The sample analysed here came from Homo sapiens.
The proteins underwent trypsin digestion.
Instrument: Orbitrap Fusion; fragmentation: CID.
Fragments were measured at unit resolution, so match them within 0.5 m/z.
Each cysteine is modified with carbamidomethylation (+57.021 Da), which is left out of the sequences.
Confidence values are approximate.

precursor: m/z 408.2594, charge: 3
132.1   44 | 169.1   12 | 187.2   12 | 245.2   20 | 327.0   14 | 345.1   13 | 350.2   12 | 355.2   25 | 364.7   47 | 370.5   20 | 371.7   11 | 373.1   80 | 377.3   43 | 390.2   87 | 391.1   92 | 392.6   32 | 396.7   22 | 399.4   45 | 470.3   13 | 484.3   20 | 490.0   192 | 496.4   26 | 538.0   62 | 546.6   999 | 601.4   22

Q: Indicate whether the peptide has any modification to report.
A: Nope.

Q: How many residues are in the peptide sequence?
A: 10 residues long.

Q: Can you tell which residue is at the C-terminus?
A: L/I (leucine or isoleucine).

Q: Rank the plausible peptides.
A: LRVDIRPQLL, confident

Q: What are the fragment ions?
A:
- 546.6: b9++
- 490.0: b8++
- 373.1: y3
- 132.1: y1
- 377.3: b6++
- 355.2: y3-H2O
- 370.5: y6++
- 484.3: b4
- 245.2: y2
- 470.3: y4

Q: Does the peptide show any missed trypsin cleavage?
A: Count: 1. Location: after R2.

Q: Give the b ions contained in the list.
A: b4, b6, b8 and b9.

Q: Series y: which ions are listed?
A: y1, y2, y3, y4 and y6.

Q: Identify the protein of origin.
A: Heterochromatin protein 1-binding protein 3 (HP1BP3, Q5SSJ5), residues 292 to 301.